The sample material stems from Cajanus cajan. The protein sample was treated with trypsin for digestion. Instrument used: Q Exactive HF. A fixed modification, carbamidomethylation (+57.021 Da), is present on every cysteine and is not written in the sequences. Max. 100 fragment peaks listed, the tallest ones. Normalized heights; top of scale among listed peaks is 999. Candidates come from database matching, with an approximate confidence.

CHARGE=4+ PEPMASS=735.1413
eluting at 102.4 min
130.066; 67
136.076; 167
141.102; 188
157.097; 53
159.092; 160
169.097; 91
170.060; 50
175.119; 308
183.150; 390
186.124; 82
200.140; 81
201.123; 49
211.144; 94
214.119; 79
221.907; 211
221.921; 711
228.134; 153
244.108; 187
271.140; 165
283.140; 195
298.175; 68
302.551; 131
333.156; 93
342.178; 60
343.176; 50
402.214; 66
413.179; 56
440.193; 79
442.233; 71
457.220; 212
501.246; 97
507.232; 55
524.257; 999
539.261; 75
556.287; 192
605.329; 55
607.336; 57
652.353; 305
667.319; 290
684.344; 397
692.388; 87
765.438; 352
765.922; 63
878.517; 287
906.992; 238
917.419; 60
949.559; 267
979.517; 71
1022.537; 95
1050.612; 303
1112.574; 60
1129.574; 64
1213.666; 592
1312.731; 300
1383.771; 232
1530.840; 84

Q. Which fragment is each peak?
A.
mz,ion
136.076,imm. Y
141.102,internal-PA-CO
157.097,internal-GV
159.092,imm. W
169.097,internal-PA
175.119,y1+
183.150,internal-PL-CO
186.124,internal-VN-CO
200.140,internal-VQ-CO
201.123,internal-LS
211.144,internal-PL
214.119,internal-VN
228.134,internal-VQ
244.108,b2+
271.140,internal-GVN
283.140,internal-PAN
298.175,internal-PLS
333.156,internal-ANF
342.178,internal-NVQ
343.176,b3+
440.193,b4-NH3+
442.233,internal-PLSGS
457.220,b4+
501.246,internal-PANFA
507.232,y4-NH3+
524.257,y4+
539.261,b5-NH3+
556.287,b5+
607.336,y10++
652.353,y5+
667.319,b6-NH3+
684.344,b6+
692.388,y12++
765.438,y6+
765.922,y13++
878.517,y7+
906.992,y16++
949.559,y8+
1022.537,y19++
1050.612,y9+
1213.666,y10+
1312.731,y11+
1383.771,y12+
1530.840,y13+

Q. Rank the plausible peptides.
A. WGVNVQPLSGSPANFAVYTAILKPHDR
How sure: 99%

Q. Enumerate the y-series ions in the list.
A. y1, y4, y5, y6, y7, y8, y9, y10, y11, y12, y13, y16 and y19.